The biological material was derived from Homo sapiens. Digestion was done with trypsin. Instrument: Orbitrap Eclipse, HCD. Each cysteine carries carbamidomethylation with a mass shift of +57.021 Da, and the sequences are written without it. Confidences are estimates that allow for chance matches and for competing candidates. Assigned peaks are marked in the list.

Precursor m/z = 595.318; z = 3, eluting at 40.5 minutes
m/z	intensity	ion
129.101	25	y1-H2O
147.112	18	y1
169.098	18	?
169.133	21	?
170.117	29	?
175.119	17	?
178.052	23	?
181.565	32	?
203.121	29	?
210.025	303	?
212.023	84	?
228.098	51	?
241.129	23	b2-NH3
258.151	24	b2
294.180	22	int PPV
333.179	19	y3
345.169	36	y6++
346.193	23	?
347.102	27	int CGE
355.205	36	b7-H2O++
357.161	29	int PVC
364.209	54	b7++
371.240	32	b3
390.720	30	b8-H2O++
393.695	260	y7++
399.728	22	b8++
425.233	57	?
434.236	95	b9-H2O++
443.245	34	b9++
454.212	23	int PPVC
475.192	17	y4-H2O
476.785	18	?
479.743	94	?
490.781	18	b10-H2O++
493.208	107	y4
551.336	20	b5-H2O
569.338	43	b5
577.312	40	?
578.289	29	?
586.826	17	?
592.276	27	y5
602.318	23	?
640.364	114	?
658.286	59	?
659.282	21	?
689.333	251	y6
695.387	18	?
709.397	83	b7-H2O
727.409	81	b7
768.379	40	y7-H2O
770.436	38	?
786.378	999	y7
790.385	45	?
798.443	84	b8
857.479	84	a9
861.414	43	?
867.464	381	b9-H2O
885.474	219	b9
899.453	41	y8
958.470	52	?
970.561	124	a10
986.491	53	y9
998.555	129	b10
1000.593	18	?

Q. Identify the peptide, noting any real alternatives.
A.
- TRLPTASASLPPVCGEK | 99%

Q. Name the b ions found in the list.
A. b2, b3, b5, b7, b8, b9 and b10.